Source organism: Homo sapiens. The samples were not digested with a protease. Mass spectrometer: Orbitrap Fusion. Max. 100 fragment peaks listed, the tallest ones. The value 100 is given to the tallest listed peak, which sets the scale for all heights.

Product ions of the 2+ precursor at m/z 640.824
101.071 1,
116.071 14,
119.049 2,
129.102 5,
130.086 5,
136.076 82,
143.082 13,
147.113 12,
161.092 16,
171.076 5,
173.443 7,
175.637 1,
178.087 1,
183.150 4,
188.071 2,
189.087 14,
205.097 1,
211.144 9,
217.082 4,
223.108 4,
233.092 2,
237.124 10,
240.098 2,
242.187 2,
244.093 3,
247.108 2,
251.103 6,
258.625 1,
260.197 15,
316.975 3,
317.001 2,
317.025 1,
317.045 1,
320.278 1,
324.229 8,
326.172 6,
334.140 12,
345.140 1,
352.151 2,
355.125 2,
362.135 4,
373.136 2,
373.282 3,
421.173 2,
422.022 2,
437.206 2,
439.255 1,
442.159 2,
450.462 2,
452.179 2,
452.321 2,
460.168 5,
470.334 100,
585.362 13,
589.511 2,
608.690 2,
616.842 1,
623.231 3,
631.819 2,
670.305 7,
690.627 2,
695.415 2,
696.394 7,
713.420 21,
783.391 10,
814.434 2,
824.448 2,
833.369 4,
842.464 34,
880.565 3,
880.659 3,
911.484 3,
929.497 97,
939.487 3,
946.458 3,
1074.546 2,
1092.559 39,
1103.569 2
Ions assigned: 147.113: y1 +K; 260.197: y2 +L; 373.282: y3 +L; 470.334: y4 +P; 585.362: y5 +D; 713.420: y6 +Q; 842.464: y7 +E; 929.497: y8 +S; 1092.559: y9 +Y; 189.087: b2 +ST; 352.151: b3 +Y; 129.102: y1-18; 130.086: y1-17; 242.187: y2-18; 452.321: y4-18; 695.415: y6-18; 696.394: y6-17; 824.448: y7-18; 911.484: y8-18; 1074.546: y9-18; 171.076: b2-18; 334.140: b3-18; 421.173: b4-18; 161.092: a2; 631.819: p-18^2; 183.150: int PL-28; 211.144: int PL; 217.082: int SE; 223.108: int YS-28; 233.092: int YS-18; 244.093: int QD; 251.103: int YS; 324.229: int PLL; 326.172: int DPL; 345.140: int SEQ; 355.125: int EQD-18; 373.136: int EQD; 439.255: int DPLL; 460.168: int SEQD; 101.071: immonium Q; 136.076: immonium Y
Putative IDs:
- STYSEQDPLLK (0.99)
Modifications: none
Calculated mass: 1279.6296 Da
Matched intensity: 82%
Cleavages seen: 9 of 10
Taxon: Homo sapiens
Order not fixed by the main ion series: S1-T2